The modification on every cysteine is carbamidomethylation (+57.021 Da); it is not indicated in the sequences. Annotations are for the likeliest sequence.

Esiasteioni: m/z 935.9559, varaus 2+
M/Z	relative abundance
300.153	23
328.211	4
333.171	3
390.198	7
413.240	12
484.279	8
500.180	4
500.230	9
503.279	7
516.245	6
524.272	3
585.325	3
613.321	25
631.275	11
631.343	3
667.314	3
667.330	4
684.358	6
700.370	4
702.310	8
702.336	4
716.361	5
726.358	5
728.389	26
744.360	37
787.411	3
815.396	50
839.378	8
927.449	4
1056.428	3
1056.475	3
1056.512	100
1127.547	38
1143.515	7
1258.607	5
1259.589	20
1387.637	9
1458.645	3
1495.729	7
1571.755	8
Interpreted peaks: {"y3 +DAK": 333.171, "y4 +G": 390.198, "y5 +I": 503.279, "y7 +GA": 631.343, "y8 +P": 728.389, "y11 +PCA": 1056.512, "y12 +A": 1127.547, "y13 +M": 1258.607, "y14 +E": 1387.637, "y15 +A": 1458.645, "y16 +I": 1571.755, "b3 +DAL": 300.153, "b4 +I": 413.240, "b5 +A": 484.279, "b6 +E": 613.321, "b7 +M": 744.360, "b8 +A": 815.396, "b11 +PCA": 1143.515, "b7-H2O": 726.358, "a6": 585.325, "a7": 716.361, "p-NH3^2": 927.449}
Candidate: DALIAEMAPCAPGAIGDAK (0.99)
Theoretical neutral mass: 1869.8965 Da
Bond coverage: 11 of 18
Protein's organism: Caulobacter vibrioides

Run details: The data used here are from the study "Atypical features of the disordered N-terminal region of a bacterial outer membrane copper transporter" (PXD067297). The sample derives from Caulobacter vibrioides NA1000. Experimental condition: strain: NA1000; medium: PYE. Proteins were subjected to digestion with trypsin. Recorded on timsTOF Pro.